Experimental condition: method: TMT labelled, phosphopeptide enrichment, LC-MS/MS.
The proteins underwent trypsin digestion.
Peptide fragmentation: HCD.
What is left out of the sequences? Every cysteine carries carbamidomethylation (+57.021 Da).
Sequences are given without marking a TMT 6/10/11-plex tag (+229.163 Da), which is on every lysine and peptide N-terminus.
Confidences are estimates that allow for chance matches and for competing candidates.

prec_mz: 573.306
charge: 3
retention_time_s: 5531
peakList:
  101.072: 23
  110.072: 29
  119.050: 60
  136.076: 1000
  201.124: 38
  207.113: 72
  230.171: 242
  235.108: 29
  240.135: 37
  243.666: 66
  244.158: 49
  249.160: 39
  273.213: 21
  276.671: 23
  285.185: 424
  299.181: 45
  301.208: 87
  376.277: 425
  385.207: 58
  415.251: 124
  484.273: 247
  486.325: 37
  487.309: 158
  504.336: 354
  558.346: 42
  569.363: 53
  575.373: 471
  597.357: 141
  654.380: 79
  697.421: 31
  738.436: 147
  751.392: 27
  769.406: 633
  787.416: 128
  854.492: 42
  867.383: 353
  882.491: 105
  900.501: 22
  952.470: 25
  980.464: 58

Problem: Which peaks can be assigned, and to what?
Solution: 101.07: immonium Q, 136.08: immonium Y, 207.11: int YA-CO, 230.17: tag ion, 235.11: int YA, 244.16: y2-NH3 2+, 273.21: a1, 301.21: b1, 376.28: y1, 415.25: b2, 484.27: b3-H3PO4, 486.33: y2-H2O, 487.31: y2-NH3, 504.34: y2, 558.35: y3-NH3, 575.37: y3, 597.36: b4-H3PO4, 654.38: b5-H3PO4, 738.44: y4, 769.41: b6-H3PO4, 867.38: b6, 882.49: b7-H3PO4, 952.47: a7, 980.46: b7

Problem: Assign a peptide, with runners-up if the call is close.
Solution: ANS[+79.9663]LGDLYAQK
Conf.: 99%

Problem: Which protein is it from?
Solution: Rho guanine nucleotide exchange factor TIAM1 (Tiam1, Q60610), residues 229 to 239.

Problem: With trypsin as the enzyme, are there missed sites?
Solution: None.

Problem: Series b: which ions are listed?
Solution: b1, b2, b6 and b7.